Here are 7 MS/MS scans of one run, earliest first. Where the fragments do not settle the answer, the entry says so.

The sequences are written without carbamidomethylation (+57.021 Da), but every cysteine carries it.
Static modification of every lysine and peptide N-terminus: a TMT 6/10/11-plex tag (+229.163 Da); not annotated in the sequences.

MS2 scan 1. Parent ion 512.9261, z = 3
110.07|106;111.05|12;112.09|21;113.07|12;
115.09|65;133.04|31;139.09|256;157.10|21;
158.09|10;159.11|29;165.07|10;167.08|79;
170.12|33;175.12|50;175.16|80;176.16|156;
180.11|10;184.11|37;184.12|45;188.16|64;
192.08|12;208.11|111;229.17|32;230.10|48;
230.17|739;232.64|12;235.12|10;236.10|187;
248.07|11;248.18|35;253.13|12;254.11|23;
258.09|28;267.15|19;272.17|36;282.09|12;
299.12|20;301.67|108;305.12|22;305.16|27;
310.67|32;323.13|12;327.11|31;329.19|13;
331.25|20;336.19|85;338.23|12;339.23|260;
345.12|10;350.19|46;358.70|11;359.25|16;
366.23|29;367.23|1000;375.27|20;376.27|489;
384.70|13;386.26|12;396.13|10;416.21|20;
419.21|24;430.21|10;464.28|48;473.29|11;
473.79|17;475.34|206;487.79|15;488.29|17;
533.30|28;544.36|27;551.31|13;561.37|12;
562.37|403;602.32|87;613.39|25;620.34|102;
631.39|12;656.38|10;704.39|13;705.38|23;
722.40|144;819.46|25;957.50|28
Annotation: 376.27 y1 +K, 475.34 y2 +V, 562.37 y3 +S, 722.40 y4 +C, 819.46 y5 +P, 367.23 b1 +H, 184.12 b1++, 464.28 b2 +P, 232.64 b2++, 551.31 b3 +S, 359.25 y1-NH3, 544.36 y3-H2O, 704.39 y4-H2O, 705.38 y4-NH3, 533.30 b3-H2O, 267.15 b3-H2O++, 620.34 b4-H3PO4, 310.67 b4-H3PO4++, 339.23 a1, 230.10 int. PC-CO, 248.07 int. CS, 258.09 int. PC, 327.11 int. PCS-H2O, 345.12 int. PCS, 110.07 imm(H), 133.04 imm(C(cam)), 230.17 tag ion
Plausible peptides: {"HPSS(ph)PCSVK": "90%", "HPS(ph)SPCSVK": "10%"}
The peaks do not settle the modification site.
PTMs: phosphorylation on S4
Formula: C57[13C]8H108N15[15N]2O21PS
From protein: Bromodomain-containing protein 1 (BRD1, O95696)
Protein positions: 15-23

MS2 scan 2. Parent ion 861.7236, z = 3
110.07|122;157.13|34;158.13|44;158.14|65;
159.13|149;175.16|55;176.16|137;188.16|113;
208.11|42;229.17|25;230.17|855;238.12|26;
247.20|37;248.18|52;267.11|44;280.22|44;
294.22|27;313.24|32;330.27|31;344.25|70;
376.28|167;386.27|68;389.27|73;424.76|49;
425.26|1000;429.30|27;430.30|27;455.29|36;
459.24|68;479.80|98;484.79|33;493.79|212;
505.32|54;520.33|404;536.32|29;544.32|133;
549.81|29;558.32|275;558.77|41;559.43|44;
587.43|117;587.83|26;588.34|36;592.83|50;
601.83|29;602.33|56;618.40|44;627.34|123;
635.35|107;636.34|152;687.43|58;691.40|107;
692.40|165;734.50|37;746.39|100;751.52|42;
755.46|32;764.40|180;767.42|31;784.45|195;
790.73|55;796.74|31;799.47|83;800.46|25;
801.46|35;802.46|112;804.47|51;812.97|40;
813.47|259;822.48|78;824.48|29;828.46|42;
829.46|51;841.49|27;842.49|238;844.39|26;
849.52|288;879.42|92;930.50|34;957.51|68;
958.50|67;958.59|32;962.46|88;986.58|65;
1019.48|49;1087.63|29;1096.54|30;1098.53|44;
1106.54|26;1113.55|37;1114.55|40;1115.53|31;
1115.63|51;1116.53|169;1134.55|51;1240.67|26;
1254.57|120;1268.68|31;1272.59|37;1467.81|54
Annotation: 520.33 y3 +KSG, 635.35 y4 +D, 764.40 y5 +E, 879.42 y6 +D, 587.43 b1 +K, 294.22 b1++, 734.50 b2 +F, 849.52 b3 +D, 425.26 b3++, 986.58 b4 +H, 493.79 b4++, 1115.63 b5 +E, 558.32 b5++, 601.83 b6++ +S, 1254.57 b15++, 746.39 y5-H2O, 962.46 y7-H3PO4, 1019.48 y8-H3PO4, 1116.53 y9-H3PO4, 558.77 y9-H3PO4++, 484.79 b4-H2O++, 592.83 b6-H2O++, 636.34 b7-H3PO4++, 559.43 a1, 958.59 a4, 1087.63 a5, 267.11 int. HE, 602.33 int. EDK, 110.07 imm(H), 230.17 tag ion
Plausible peptides: {"KFDHESS(ph)PGT(ph)DEDKSG": "80%", "KFDHES(ph)SPGT(ph)DEDKSG": "20%"}
The peaks do not settle the modification site.
From protein: Peptidyl-prolyl cis-trans isomerase G (PPIG, Q13427)
Protein positions: 739-754

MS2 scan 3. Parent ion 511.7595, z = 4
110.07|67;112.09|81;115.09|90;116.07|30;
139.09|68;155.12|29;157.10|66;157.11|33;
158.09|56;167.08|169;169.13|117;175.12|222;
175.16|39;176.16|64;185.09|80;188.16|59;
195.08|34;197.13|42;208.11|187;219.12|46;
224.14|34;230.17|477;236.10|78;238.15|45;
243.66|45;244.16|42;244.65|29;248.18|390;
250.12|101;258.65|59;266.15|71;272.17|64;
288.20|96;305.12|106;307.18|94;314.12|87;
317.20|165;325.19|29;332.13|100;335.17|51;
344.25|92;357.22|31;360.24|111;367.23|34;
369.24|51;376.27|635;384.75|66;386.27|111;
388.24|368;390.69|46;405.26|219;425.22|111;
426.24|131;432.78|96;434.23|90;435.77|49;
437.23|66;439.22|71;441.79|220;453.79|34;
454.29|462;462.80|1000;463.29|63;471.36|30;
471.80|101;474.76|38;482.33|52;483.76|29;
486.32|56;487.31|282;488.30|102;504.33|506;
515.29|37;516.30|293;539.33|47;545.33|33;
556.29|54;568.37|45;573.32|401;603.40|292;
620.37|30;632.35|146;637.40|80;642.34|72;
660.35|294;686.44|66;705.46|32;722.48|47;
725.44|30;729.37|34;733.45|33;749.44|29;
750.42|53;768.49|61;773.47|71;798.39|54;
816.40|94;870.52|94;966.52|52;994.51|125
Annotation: 376.27 y1 +K, 504.33 y2 +Q, 603.40 y3 +V, 317.20 b1 +S, 388.24 b2 +A, 516.30 b3 +Q, 573.32 b4 +G, 660.35 b5 +S, 486.32 y2-H2O, 487.31 y2-NH3, 244.16 y2-NH3++, 686.44 y4-CH4SO, 773.47 y5-CH4SO, 870.52 y6-CH4SO, 556.29 b4-NH3, 642.34 b5-H2O, 729.37 b6-H2O, 816.40 b7-H3PO4, 360.24 a2, 488.30 a3, 632.35 a5, 314.12 int. PSM(ox)-H2O, 332.13 int. PSM(ox), 230.17 tag ion
Plausible peptides: {"SAQGSSS(ph)PVPSM(ox)VQK": "70%", "SAQGSS(ph)SPVPSM(ox)VQK": "20%", "SAQGSSSPVPS(ph)M(ox)VQK": "5%"}
The peaks do not settle the modification site.
From protein: Nuclear pore complex protein Nup214 (NUP214, P35658)
Protein positions: 651-665

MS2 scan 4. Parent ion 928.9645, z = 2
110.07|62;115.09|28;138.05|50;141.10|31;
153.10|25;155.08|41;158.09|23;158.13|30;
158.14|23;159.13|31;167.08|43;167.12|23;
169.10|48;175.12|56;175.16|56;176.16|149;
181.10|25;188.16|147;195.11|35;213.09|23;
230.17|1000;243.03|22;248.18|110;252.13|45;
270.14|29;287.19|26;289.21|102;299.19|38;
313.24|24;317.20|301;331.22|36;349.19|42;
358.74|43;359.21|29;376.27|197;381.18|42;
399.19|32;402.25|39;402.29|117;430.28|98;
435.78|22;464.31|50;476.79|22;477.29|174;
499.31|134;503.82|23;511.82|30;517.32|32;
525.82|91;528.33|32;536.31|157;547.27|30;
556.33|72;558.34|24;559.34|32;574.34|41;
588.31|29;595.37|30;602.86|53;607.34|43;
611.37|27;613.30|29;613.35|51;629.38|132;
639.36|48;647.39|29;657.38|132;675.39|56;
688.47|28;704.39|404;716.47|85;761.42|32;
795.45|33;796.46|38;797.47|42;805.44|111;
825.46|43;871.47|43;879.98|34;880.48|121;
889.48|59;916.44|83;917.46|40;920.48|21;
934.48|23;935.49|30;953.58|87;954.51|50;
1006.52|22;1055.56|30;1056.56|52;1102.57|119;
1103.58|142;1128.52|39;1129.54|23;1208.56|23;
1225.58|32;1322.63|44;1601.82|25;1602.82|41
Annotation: 376.27 y1 +K, 536.31 y2 +C, 607.34 y3 +A, 704.39 y4 +P, 805.44 y5 +T, 934.48 y6 +E, 1102.57 y8 +PA, 317.20 b1 +S, 430.28 b2 +I, 517.32 b3 +S, 574.34 b4 +G, 917.46 y6-NH3, 499.31 b3-H2O, 556.33 b4-H2O, 657.38 b5-H3PO4, 825.46 b7-H3PO4, 954.51 b8-H3PO4, 1055.56 b9-H3PO4, 289.21 a1, 402.29 a2, 879.98 precursor-H3PO4++, 252.13 int. TPA-H2O, 270.14 int. TPA, 399.19 int. PAET, 230.17 tag ion, 1103.58 y8 isotope
Plausible peptides: {"SISGT(ph)PAETPACK": "99%"}
PTMs: phosphorylation on T5
Formula: C70[13C]8H132N17[15N]2O28PS
From protein: Probable E3 ubiquitin-protein ligase HECTD4 (HECTD4, Q9Y4D8)
Protein positions: 1073-1085

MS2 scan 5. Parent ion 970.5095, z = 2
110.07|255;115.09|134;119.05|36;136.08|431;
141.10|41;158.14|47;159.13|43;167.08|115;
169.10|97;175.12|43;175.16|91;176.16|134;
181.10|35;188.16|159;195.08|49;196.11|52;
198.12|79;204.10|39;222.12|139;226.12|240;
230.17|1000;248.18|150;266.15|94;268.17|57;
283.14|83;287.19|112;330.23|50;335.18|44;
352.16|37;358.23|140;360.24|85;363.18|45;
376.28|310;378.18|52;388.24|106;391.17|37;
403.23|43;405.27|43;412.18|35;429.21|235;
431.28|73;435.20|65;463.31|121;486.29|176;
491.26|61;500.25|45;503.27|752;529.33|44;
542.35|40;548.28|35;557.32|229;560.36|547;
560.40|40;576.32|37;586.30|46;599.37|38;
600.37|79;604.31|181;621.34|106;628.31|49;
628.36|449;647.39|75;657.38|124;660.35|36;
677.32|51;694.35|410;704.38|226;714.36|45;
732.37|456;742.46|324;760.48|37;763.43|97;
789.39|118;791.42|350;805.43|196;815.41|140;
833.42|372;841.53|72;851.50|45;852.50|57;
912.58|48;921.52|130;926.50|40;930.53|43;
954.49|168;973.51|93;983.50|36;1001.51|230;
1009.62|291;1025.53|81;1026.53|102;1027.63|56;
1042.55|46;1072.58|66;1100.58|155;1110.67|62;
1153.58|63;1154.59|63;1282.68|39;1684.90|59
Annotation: 376.28 y1 +K, 463.31 y2 +S, 560.36 y3 +P, 287.19 b1 +G, 388.24 b2 +T, 503.27 b3 +D, 604.31 b4 +T, 732.37 b5 +Q, 833.42 b6 +T, 1001.51 b8 +PA, 1100.58 b9 +V, 542.35 y3-H2O, 742.46 y5-H3PO4, 841.53 y6-H3PO4, 912.58 y7-H3PO4, 1009.62 y8-H3PO4, 1110.67 y9-H3PO4, 586.30 b4-H2O, 714.36 b5-H2O, 815.41 b6-H2O, 983.50 b8-H2O, 1282.68 b11-H3PO4, 360.24 a2, 576.32 a4, 704.38 a5, 805.43 a6, 973.51 a8, 1072.58 a9, 921.52 precursor-H3PO4++, 268.17 int. PAV, 230.17 tag ion
Plausible peptides: {"GTDTQTPAVLS(ph)PSK": "99%"}
PTMs: phosphorylation on S11
Formula: C75[13C]8H141N18[15N]2O30P
From protein: 28S rRNA (cytosine(4447)-C(5))-methyltransferase (NOP2, P46087)
Protein positions: 722-735

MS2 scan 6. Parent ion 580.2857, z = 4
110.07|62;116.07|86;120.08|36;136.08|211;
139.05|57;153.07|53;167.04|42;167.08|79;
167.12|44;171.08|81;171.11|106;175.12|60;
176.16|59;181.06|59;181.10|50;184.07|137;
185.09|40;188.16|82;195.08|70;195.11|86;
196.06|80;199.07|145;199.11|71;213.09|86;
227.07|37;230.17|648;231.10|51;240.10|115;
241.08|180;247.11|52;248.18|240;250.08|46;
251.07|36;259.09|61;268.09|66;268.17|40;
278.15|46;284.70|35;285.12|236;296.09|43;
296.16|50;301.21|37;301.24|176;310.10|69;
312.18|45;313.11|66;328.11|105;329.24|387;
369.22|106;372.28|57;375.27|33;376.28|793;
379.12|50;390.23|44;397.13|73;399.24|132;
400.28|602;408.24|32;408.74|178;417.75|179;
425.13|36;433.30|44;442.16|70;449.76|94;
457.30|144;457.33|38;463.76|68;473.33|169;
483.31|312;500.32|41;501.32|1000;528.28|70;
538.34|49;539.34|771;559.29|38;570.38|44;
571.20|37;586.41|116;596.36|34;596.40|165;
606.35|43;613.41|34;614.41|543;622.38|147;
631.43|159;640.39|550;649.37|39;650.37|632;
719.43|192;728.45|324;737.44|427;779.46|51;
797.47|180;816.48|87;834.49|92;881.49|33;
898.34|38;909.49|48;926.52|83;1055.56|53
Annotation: 376.28 y1 +K, 539.34 y2 +Y, 640.39 y3 +T, 737.44 y4 +P, 369.22 y4++, 834.49 y5 +P, 417.75 y5++, 329.24 b1 +V, 400.28 b2 +A, 501.32 b3 +T, 614.41 b4 +L, 728.45 b5 +N, 622.38 y3-H2O, 719.43 y4-H2O, 816.48 y5-H2O, 408.74 y5-H2O++, 483.31 b3-H2O, 596.40 b4-H2O, 797.47 b6-H3PO4, 926.52 b7-H3PO4, 1055.56 b8-H3PO4, 301.24 a1, 372.28 a2, 473.33 a3, 586.41 a4, 167.12 int. PP-CO, 171.11 int. PT-CO, 181.10 int. PT-H2O, 185.09 int. DP-CO, 195.11 int. PP, 199.11 int. PT, 213.09 int. DP, 231.10 int. EE-CO, 241.08 int. EE-H2O, 259.09 int. EE, 278.15 int. PPT-H2O, 296.16 int. PPT, 136.08 imm(Y), 230.17 tag ion
Plausible peptides: {"VATLNS(ph)EEESDPPTYK": "99%"}
PTMs: phosphorylation on S6
Formula: C92[13C]8H159N20[15N]2O38P
From protein: Vigilin (HDLBP, Q00341)
Protein positions: 26-41

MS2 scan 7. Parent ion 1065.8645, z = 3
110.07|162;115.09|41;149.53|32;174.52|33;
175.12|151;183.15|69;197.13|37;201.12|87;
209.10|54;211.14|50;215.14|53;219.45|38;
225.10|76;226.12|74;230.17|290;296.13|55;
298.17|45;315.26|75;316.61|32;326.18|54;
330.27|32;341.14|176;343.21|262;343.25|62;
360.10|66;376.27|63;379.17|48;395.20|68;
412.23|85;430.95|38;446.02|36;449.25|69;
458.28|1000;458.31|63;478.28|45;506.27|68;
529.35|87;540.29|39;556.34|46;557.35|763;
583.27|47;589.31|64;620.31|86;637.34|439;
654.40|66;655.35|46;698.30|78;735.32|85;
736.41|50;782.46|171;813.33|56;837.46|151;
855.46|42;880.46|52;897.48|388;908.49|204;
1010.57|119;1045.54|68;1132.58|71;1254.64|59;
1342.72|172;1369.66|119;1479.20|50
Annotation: 175.12 y1 +R, 343.21 y3 +PA, 735.32 y6 +PQS(ph), 343.25 b1 +I, 458.28 b2 +D, 557.35 b3 +V, 654.40 b4 +P, 782.46 b5 +Q, 897.48 b6 +D, 1010.57 b7 +L, 1254.64 b9 +ED, 1369.66 b10 +D, 326.18 y3-NH3, 412.23 y4-H3PO4, 540.29 y5-H3PO4, 637.34 y6-H3PO4, 736.41 y7-H3PO4, 837.46 y8-H3PO4, 908.49 y9-H3PO4, 1045.54 y10-H3PO4, 1132.58 y11-H3PO4, 1342.72 y13-H3PO4, 880.46 b6-NH3, 315.26 a1, 529.35 a3, 183.15 int. PL-CO, 197.13 int. VP, 201.12 int. LS, 209.10 int. HA, 211.14 int. PL, 215.14 int. LT, 225.10 int. SH, 226.12 int. PQ, 296.13 int. SHA, 298.17 int. PLS, 341.14 int. PQD, 360.10 int. EDD, 506.27 int. PLSHA, 583.27 int. PQDLE, 698.30 int. PQDLED, 110.07 imm(H), 230.17 tag ion
Plausible peptides: {"IDVPQDLEDDLTATPLSHATVPQS(ph)PAR": "99%"}
PTMs: phosphorylation on S24
Formula: C132[13C]4H221N35[15N]O50P
From protein: SNF-related serine/threonine-protein kinase (SNRK, Q9NRH2)
Protein positions: 367-393

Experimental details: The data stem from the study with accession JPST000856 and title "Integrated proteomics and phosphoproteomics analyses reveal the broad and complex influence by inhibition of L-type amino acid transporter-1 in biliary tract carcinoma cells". Material from Homo sapiens was analysed. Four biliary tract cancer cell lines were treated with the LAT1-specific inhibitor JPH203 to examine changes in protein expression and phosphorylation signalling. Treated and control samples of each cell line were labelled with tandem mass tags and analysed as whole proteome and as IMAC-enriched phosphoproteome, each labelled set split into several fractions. Recorded for this sample: strain: KKU-100; material: biliary tract cancer cells; extract: IMAC phosphopeptide enrichment. Digestion was done with trypsin. Analysis was carried out on Q Exactive.